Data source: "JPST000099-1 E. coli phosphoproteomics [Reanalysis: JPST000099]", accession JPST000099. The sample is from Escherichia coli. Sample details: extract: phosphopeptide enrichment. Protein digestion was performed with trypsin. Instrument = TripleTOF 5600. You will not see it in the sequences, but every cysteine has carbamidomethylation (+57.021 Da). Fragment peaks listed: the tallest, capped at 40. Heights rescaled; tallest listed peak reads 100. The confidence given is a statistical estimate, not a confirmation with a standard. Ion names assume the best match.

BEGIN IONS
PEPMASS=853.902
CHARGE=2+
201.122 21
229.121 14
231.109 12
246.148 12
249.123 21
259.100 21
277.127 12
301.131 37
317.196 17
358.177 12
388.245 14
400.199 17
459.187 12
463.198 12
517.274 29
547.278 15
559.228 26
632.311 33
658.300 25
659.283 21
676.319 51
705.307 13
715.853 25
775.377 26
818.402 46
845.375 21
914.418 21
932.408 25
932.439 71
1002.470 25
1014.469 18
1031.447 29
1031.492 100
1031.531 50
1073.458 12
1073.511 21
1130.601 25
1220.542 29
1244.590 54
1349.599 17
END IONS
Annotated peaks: 249.123: a2, 301.131: internal WN, 317.196: y3, 400.199: internal WNV, 463.198: b3, 517.274: y5, 559.228: b4-H2O, 632.311: y6, 658.300: b5-H2O, 659.283: b5-NH3, 676.319: b5, 715.853: y12²⁺, 775.377: b6, 845.375: precursor-NH3²⁺, 914.418: y8-H2O, 932.408: y8, 1014.469: y9-NH3, 1031.492: y9, 1244.590: y11
Hits:
#1 EFWNVVNWDEAAAR: 99%
PTMs: none; Formula: C78H107N21O23; Monoisotopic mass: 1705.7849 Da; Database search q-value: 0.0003; Protein: Superoxide dismutase [Mn] (sodA, P66828); Position in protein: 188-201; Species: Escherichia coli; Order taken from the database: E1-F2, N4-V5, N7-W8, E10-A11, A12-R14